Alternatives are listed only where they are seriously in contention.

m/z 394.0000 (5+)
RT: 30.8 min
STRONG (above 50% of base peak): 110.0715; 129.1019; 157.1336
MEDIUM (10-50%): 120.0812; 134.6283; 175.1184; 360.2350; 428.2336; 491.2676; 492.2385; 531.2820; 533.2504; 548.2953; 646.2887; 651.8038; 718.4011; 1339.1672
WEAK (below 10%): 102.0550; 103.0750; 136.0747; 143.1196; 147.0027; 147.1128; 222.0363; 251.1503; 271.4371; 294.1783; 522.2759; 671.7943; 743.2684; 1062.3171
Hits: {"ALALHGTC[Carbamidomethyl]TGEHGIGMGKR": "90%"}
Modified residues: carbamidomethylation on C8
Calculated mass: 1964.9673 Da
Precursor error: -1.9 ppm
Explained intensity: 61%
Cleavages seen: 7 of 18
Taxon: Homo sapiens
Explained peaks: 102.0550 [immonium E]; 110.0715 [immonium H]; 157.1336 [a2]; 175.1184 [y1]; 251.1503 [int. LH]; 360.2350 [y3]; 428.2336 [y8^2+]; 533.2504 [y15^3+]; 548.2953 [y5]; 651.8038 [y12^2+]; 718.4011 [y7]

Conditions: Material from Homo sapiens was analysed. Recorded for this sample: run type: fraction series; material: kidney cortex biopsy, pooled; fraction: gel slice 14. Protein digestion was performed with trypsin. For these measurements the instrument was Q Exactive HF.